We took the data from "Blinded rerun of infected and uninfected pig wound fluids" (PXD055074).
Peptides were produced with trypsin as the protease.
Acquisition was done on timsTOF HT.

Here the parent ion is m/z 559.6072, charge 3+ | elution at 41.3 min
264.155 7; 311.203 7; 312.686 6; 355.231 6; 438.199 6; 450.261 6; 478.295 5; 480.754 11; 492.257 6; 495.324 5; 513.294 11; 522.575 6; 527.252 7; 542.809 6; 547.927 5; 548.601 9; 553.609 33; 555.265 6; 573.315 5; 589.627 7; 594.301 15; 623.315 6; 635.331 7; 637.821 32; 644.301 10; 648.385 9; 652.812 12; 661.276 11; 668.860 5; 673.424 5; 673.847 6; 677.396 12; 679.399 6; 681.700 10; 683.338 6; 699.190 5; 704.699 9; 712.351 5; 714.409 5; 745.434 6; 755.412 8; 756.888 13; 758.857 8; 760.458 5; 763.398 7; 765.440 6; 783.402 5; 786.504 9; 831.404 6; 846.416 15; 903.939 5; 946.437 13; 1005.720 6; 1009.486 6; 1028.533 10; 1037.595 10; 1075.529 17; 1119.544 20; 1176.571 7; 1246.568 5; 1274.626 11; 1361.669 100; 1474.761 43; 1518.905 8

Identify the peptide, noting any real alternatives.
{"DSISSLKDYWSTFK": "secure"}

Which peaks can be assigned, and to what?
831.404 -> y6, 946.437 -> y7, 594.301 -> y9++, 1274.626 -> y10, 637.821 -> y10++, 1361.669 -> y11, 1474.761 -> y12, 492.257 -> y12+++, 846.416 -> b8, 1009.486 -> b9, 553.609 -> prec-H2O+++